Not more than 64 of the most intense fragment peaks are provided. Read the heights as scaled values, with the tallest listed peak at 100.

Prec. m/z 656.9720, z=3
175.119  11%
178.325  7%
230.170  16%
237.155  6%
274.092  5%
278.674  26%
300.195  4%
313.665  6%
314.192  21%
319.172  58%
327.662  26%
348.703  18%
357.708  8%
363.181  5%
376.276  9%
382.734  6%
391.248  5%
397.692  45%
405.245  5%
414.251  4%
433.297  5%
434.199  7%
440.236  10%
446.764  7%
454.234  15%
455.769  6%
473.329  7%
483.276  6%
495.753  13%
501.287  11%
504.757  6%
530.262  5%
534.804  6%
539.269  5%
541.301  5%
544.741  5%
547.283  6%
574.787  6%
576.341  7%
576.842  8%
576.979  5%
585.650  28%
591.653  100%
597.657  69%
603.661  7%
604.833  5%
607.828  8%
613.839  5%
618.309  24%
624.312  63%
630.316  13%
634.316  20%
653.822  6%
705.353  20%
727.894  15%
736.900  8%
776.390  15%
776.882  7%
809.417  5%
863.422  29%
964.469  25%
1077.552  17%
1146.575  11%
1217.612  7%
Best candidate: (tmt)-SRT(ph)AS(ph)LTSAASIDGSR - uncertain, 55%; (tmt)-S(ph)RTAS(ph)LTSAASIDGSR - uncertain, 40%
Too few site-determining ions to place the modification firmly.
Protein match: Protein NDRG2 (Ndrg2, Q9QYG0) | Residues: 328-343 | Protein's organism: Mus musculus | Measured neutral mass: 1967.894 Da
Annotated peaks for the leading candidate:
175.119  y1
319.172  y3
434.199  y4
547.283  y5
634.316  y6
705.353  y7
776.390  y8
863.422  y9
964.469  y10
1077.552  y11
237.155  b2(2+)
327.662  b3(2+)
363.181  b4(2+)
530.262  y5-17
1146.575  y12-98
1217.612  y13-98
278.674  b3-98(2+)
314.192  b4-98(2+)
397.692  b5-98(2+)
454.234  b6-98(2+)
504.757  b7-98(2+)
544.741  b7-18(2+)
776.882  b13-98(2+)
624.312  precursor-98(3+)
230.170  cleaved tag

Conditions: Material from Mus musculus was analysed. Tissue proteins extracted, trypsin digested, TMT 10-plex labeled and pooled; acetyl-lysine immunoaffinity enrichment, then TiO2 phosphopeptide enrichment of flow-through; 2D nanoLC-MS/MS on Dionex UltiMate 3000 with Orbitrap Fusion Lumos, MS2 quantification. Sample details: strain: C57BL/6J; material: quadriceps muscle; extract: TiO2 phosphopeptide enrichment (acetyl-lysine flow-through); sex: male; mixed groups: young, aged, aged + Corylin, pooled reference. Peptides were produced with trypsin as the protease. Acquisition was done on Orbitrap Fusion Lumos.